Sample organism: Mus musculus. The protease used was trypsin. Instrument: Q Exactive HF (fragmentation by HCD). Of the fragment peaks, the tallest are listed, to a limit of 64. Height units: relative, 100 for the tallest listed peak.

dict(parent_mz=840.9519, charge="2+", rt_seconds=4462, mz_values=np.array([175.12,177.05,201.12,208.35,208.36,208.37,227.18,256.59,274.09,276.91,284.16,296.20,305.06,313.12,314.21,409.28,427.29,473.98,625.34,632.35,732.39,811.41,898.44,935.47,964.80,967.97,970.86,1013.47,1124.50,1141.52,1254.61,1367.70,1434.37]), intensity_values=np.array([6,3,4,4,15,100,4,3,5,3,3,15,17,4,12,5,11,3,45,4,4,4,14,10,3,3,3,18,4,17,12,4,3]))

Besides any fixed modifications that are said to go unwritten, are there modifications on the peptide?
Modifications to report: none.

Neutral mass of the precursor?
1679.889 Da, calculated as (m/z − 1.00728) × 2.

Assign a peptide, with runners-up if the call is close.
LSLLLQDSGEPPQQR
Conf.: 0.99

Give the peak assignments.
* 175.12 = y1
* 201.12 = b2
* 227.18 = int. LL
* 296.20 = b3-H2O
* 314.21 = b3
* 409.28 = b4-H2O
* 427.29 = b4
* 625.34 = y5
* 811.41 = y7
* 898.44 = y8
* 1013.47 = y9
* 1124.50 = y10-NH3
* 1141.52 = y10
* 1254.61 = y11
* 1367.70 = y12